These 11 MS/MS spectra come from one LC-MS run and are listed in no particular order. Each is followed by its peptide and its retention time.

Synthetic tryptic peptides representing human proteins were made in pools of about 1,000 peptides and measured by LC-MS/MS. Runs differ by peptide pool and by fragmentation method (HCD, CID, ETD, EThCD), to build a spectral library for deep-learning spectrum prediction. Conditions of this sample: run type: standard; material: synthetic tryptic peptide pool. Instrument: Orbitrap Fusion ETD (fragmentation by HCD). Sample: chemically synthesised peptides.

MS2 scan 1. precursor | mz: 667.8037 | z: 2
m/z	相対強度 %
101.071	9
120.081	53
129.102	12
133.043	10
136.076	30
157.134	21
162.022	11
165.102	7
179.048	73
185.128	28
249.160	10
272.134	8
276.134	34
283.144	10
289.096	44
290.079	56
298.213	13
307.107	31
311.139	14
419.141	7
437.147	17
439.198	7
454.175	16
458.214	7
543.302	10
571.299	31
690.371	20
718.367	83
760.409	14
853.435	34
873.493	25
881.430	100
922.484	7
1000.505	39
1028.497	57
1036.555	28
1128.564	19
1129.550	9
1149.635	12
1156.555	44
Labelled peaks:
- y_1, 179.048
- y_2, 307.107
- y_3, 454.175
- b_2, 272.134
- b_3, 458.214
- b_4, 571.299
- b_5, 718.367
- b_6, 881.430
- b_7, 1028.497
- b_8, 1156.555
- y_2-H2O, 289.096
- y_2-NH3, 290.079
- y_3-NH3, 437.147
- a_4, 543.302
- a_5, 690.371
- a_6, 853.435
- a_7, 1000.505
- a_8, 1128.564
- FQ internal, 276.134
- FY-CO internal, 283.144
- FY internal, 311.139
- YFQ internal, 439.198
- Q immonium, 101.071
- F immonium, 120.081
- C(cam) immonium, 133.043
- Y immonium, 136.076
- a_8 iso1, 1129.550
Best hit: RDWLFYFQC[Carbamidomethyl], probability 99%
tR = 52.1 min

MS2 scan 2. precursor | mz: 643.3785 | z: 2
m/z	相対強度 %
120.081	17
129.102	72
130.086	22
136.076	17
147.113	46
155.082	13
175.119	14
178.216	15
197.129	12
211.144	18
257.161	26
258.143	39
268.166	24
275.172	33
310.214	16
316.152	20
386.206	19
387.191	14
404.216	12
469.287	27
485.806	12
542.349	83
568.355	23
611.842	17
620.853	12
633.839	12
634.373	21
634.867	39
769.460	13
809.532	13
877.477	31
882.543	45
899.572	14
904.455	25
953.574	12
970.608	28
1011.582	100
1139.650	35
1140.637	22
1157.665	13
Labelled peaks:
- y_1, 147.113
- y_2, 275.172
- y_3, 404.216
- y_7, 899.572
- y_8, 970.608
- y_8++, 485.806
- y_9++, 542.349
- b_3, 316.152
- b_4, 387.191
- b_7, 769.460
- b_8, 882.543
- b_9, 1011.582
- b_10, 1139.650
- y_1-H2O, 129.102
- y_1-NH3, 130.086
- y_2-H2O, 257.161
- y_2-NH3, 258.143
- y_3-H2O, 386.206
- y_8-NH3, 953.574
- prec-H2O++, 634.373
- prec-NH3++, 634.867
- b_10 iso1, 1140.637
Best hit: SDIALRLLEQK, probability 99%
tR = 38.8 min

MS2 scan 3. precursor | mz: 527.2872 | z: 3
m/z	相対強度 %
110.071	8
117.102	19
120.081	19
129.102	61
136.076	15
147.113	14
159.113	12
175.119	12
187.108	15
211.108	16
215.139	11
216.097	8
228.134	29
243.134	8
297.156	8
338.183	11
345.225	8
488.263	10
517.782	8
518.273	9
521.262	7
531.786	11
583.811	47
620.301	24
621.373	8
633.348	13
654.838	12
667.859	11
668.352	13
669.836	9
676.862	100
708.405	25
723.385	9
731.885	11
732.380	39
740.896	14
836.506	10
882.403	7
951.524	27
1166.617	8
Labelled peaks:
- y_1, 175.119
- y_3, 345.225
- y_5, 621.373
- y_6, 708.405
- y_7, 836.506
- y_8, 951.524
- y_10, 1166.617
- y_10++, 583.811
- y_11++, 633.348
- y_12++, 676.862
- y_13++, 740.896
- b_2, 228.134
- y_9-NH3++, 531.786
- y_12-H2O++, 667.859
- y_12-NH3++, 668.352
- y_13-H2O++, 731.885
- y_13-NH3++, 732.380
- b_2-NH3, 211.108
- b_3-H2O, 297.156
- SV-CO internal, 159.113
- SV internal, 187.108
- QS internal, 216.097
- Y immonium, 136.076
Best hit: VQSVSQN[Deamidated]KSYLAVR, probability 98%
tR = 25.8 min

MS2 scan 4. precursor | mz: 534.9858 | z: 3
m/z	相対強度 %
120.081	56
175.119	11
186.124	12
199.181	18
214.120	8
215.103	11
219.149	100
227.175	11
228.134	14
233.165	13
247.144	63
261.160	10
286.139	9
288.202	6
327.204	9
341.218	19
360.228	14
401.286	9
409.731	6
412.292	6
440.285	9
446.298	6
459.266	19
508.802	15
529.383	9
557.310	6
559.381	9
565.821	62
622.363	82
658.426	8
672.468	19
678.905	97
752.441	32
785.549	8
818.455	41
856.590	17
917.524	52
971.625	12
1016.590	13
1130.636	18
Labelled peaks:
- y_1, 175.119
- y_2, 288.202
- y_3, 401.286
- y_4, 529.383
- y_5, 658.426
- y_6, 818.455
- y_6++, 409.731
- y_7, 917.524
- y_7++, 459.266
- y_8, 1016.590
- y_8++, 508.802
- y_9, 1130.636
- y_9++, 565.821
- y_10++, 622.363
- y_11++, 678.905
- y_12++, 752.441
- b_2, 247.144
- b_3, 360.228
- y_9-NH3++, 557.310
- a_2, 219.149
- NV-CO internal, 186.124
- LL-CO internal, 199.181
- NV internal, 214.120
- LL internal, 227.175
- LN internal, 228.134
- FL-CO internal, 233.165
- FL internal, 261.160
- LNV internal, 327.204
- LLN internal, 341.218
- LLNV internal, 440.285
- F immonium, 120.081
Best hit: VFLLNVVC[Carbamidomethyl]EKLIR, probability 99%
tR = 50.8 min

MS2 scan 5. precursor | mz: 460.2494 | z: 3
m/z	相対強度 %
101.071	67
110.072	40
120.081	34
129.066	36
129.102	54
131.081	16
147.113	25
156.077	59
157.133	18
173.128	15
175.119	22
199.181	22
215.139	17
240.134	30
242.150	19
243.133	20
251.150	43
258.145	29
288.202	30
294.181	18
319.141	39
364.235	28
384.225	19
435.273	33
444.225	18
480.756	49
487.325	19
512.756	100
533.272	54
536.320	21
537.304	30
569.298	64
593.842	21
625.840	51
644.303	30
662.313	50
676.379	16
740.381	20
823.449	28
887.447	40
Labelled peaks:
- y_1, 147.113
- y_2, 294.181
- y_6, 740.381
- y_7, 887.447
- y_7++, 444.225
- y_8++, 512.756
- y_10++, 625.840
- b_2, 129.066
- b_3, 242.150
- y_1-H2O, 129.102
- y_6-CH4SO, 676.379
- y_7-CH4SO, 823.449
- y_8-CH4SO++, 480.756
- y_10-CH4SO++, 593.842
- a_2, 101.071
- FGN internal, 319.141
- LLH internal, 364.235
- ALLH internal, 435.273
- H immonium, 110.072
- F immonium, 120.081
Best hit: GALLHFGNM[Oxidation]KFK, probability 98%
tR = 29.6 min

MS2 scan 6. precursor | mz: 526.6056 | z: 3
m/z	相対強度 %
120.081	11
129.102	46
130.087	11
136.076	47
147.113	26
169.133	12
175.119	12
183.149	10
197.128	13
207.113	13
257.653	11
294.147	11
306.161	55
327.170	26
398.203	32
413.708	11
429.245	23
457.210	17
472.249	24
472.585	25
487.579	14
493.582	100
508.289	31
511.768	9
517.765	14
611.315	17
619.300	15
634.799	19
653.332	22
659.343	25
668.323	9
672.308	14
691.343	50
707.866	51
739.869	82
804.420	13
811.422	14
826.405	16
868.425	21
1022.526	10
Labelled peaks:
- y_1, 147.113
- y_2, 294.147
- y_3, 457.210
- y_5, 653.332
- y_5++, 327.170
- y_8, 868.425
- y_11++, 634.799
- y_12++, 691.343
- y_13++, 739.869
- y_13+++, 493.582
- b_2, 197.128
- b_10, 1022.526
- b_10++, 511.768
- y_1-H2O, 129.102
- y_1-NH3, 130.087
- y_8-CH4SO, 804.420
- y_12-CH4SO++, 659.343
- y_13-CH4SO++, 707.866
- a_2, 169.133
- PLERN[Deamidated] internal, 611.315
- Y immonium, 136.076
Best hit: VPLERN[Deamidated]AGSPVYM[Oxidation]K, probability 95%
tR = 23.0 min

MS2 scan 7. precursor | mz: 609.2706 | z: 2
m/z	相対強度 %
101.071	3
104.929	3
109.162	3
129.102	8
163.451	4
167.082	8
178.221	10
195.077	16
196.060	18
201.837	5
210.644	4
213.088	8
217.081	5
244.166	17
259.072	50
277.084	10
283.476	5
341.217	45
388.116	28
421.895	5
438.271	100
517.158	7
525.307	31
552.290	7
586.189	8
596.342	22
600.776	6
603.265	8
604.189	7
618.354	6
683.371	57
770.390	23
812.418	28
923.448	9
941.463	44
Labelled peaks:
- y_2, 244.166
- y_3, 341.217
- y_4, 438.271
- y_5, 525.307
- y_6, 596.342
- y_7, 683.371
- y_8, 812.418
- y_9, 941.463
- b_2, 277.084
- y_1-H2O, 129.102
- y_9-H2O, 923.448
- b_2-CH4SO, 213.088
- b_2-H2O, 259.072
- b_3-H2O, 388.116
- b_4-H2O, 517.158
- b_5-H2O, 604.189
- ES internal, 217.081
Best hit: EM[Oxidation]EESASPPPK, probability 99%
tR = 11.4 min

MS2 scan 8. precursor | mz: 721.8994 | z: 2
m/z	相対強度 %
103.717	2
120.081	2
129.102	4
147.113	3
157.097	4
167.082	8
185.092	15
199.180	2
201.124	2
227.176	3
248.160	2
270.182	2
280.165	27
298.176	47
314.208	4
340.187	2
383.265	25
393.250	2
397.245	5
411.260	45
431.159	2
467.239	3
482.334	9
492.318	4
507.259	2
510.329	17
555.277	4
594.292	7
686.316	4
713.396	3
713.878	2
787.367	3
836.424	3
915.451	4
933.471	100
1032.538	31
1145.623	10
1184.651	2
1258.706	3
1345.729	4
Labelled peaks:
- y_1, 147.113
- y_2, 248.160
- y_4, 507.259
- y_5, 594.292
- y_7, 836.424
- y_8, 933.471
- y_8++, 467.239
- y_9, 1032.538
- y_10, 1145.623
- y_11, 1258.706
- y_12, 1345.729
- b_2, 185.092
- b_3, 298.176
- b_4, 411.260
- b_5, 510.329
- y_1-H2O, 129.102
- b_2-H2O, 167.082
- b_3-H2O, 280.165
- b_4-H2O, 393.250
- b_5-H2O, 492.318
- a_2, 157.097
- a_3, 270.182
- a_4, 383.265
- a_5, 482.334
- LI-CO internal, 199.180
- SL internal, 201.124
- LI internal, 227.176
- SLI internal, 314.208
- PLE internal, 340.187
- PLESQ internal, 555.277
- PLESQM internal, 686.316
Best hit: PSLIVPLESQMTK, probability 99%
tR = 43.9 min

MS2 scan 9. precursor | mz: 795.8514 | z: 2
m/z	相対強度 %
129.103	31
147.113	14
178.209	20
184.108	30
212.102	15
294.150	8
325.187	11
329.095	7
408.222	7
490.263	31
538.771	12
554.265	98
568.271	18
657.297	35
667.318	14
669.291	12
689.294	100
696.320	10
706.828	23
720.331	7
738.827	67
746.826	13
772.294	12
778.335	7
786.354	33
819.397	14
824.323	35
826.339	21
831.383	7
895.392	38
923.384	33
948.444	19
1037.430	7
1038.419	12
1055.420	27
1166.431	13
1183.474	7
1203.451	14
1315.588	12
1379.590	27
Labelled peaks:
- y_1, 147.113
- y_2, 294.150
- y_4, 554.265
- y_5, 669.291
- y_7, 895.392
- y_8, 1055.420
- y_9, 1183.474
- y_11, 1379.590
- y_12++, 738.827
- b_2, 212.102
- b_4, 408.222
- b_6, 696.320
- b_9, 1037.430
- y_1-H2O, 129.103
- y_4-CH4SO, 490.263
- y_7-CH4SO, 831.383
- y_9-NH3, 1166.431
- y_11-CH4SO, 1315.588
- y_12-CH4SO++, 706.828
- a_2, 184.108
- PVQ internal, 325.187
Best hit: NPPVQC[Carbamidomethyl]PEDPYM[Oxidation]K, probability 99%
tR = 23.7 min

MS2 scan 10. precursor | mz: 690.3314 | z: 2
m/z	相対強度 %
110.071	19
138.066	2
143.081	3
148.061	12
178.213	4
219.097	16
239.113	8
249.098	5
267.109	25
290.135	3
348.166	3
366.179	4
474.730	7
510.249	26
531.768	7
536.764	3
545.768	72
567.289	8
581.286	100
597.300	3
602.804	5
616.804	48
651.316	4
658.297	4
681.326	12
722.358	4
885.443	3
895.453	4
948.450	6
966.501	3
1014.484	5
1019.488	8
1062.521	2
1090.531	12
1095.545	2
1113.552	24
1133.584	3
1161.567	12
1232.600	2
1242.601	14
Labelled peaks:
- y_1, 148.061
- y_2, 219.097
- y_3, 290.135
- y_9, 885.443
- y_10, 1014.484
- y_11, 1113.552
- y_12, 1242.601
- b_2, 267.109
- b_3, 366.179
- b_5, 651.316
- b_6, 722.358
- b_8, 948.450
- b_8++, 474.730
- b_9, 1019.488
- b_9++, 510.249
- b_10, 1090.531
- b_10++, 545.768
- b_11, 1161.567
- b_11++, 581.286
- b_12, 1232.600
- b_12++, 616.804
- y_11-H2O, 1095.545
- b_2-H2O, 249.098
- b_3-H2O, 348.166
- b_10-H2O++, 536.764
- a_2, 239.113
- a_10, 1062.521
- a_11, 1133.584
- prec-H2O++, 681.326
- AA internal, 143.081
- H immonium, 110.071
Best hit: HEVERAPEAAAAE, probability 99%
tR = 14.9 min

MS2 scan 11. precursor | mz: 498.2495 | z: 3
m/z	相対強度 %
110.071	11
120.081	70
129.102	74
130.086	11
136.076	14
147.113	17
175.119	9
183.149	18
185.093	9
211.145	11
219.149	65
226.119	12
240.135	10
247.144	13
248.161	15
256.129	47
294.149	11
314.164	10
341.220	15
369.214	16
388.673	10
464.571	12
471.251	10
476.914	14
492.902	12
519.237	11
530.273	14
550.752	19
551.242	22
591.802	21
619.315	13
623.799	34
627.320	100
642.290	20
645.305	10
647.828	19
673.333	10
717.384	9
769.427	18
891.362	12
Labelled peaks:
- y_1, 147.113
- y_2, 294.149
- y_4, 530.273
- y_5, 645.305
- y_6++, 388.673
- y_7, 891.362
- y_10++, 623.799
- y_11++, 673.333
- b_2, 247.144
- b_6, 717.384
- b_9++, 550.752
- y_1-H2O, 129.102
- y_1-NH3, 130.086
- y_9-NH3++, 551.242
- y_10-CH4SO++, 591.802
- a_2, 219.149
- prec-CH4SO+++, 476.914
- KQVD internal, 471.251
- H immonium, 110.071
- F immonium, 120.081
Best hit: FVKQVDMDHVM[Oxidation]K, probability 99%
tR = 20.3 min